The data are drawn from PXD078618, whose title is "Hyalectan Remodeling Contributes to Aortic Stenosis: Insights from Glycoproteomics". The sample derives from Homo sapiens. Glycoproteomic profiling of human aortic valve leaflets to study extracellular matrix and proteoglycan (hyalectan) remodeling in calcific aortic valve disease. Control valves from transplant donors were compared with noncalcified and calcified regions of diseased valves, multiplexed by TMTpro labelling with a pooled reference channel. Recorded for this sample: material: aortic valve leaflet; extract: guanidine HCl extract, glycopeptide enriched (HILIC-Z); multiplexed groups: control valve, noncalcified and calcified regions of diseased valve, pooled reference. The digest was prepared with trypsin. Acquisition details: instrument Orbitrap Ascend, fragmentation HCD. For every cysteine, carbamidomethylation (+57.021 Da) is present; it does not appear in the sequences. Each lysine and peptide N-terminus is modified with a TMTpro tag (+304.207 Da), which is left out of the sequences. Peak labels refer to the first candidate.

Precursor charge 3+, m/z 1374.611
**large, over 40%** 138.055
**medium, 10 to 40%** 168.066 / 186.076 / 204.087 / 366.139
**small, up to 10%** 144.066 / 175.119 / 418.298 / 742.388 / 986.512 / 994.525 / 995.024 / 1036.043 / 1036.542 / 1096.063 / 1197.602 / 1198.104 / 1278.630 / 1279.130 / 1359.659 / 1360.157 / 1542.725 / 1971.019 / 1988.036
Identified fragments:
m/z 175.12: y1 +R
m/z 742.39: y5
m/z 418.30: b1 +L
m/z 138.06: oxonium HexNAc fragment
m/z 144.07: oxonium HexNAc fragment
m/z 168.07: oxonium HexNAc-2H2O
m/z 186.08: oxonium HexNAc-H2O
m/z 204.09: oxonium HexNAc
m/z 366.14: oxonium HexHexNAc
m/z 994.53: Y0²⁺
m/z 1096.06: Y1²⁺
m/z 1197.60: Y2²⁺
m/z 1278.63: Y3²⁺
m/z 1359.66: Y4²⁺
m/z 1988.04: Y0
m/z 995.02: Y0²⁺+i
m/z 1198.10: Y2²⁺+i
m/z 1279.13: Y3²⁺+i
m/z 1360.16: Y4²⁺+i
First choice: LANLTQGEDQYYLR, glycosylated (about 2134 Da of glycan, composition uncertain) - fairly confident
Precursor neutral mass: 4120.811 Da